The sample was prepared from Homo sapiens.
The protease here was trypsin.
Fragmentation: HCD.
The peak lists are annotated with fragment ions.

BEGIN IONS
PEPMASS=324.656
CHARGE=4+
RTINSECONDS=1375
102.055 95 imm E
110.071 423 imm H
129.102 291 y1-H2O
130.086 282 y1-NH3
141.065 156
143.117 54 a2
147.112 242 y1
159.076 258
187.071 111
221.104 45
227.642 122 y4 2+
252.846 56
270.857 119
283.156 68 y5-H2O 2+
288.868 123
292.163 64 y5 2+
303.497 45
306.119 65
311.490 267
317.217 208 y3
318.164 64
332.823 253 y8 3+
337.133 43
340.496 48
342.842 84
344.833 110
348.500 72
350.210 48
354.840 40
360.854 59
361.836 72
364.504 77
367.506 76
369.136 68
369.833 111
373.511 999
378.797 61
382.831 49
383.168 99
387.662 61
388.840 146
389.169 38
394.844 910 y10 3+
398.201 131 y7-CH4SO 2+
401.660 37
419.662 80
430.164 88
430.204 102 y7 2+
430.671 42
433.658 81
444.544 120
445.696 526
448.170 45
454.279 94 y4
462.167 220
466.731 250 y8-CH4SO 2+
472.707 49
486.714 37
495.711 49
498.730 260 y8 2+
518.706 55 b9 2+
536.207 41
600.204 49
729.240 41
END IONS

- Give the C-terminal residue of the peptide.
  Residue: lysine (K).

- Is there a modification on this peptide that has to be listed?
  Yes, the peptide has oxidation on M5.

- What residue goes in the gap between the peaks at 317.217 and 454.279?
  Observed 137.062, residue mass 137.059, matched to histidine (H).

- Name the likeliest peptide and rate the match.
  IGEHM(+15.99)EEHGIK (confident, 99%)

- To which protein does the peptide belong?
  Thioredoxin reductase 1, cytoplasmic (TXNRD1, Q16881), residues 386 to 396.

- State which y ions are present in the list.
  y1, y3, y4, y5, y7, y8 and y10.

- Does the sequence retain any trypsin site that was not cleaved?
  None.

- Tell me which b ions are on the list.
  b9.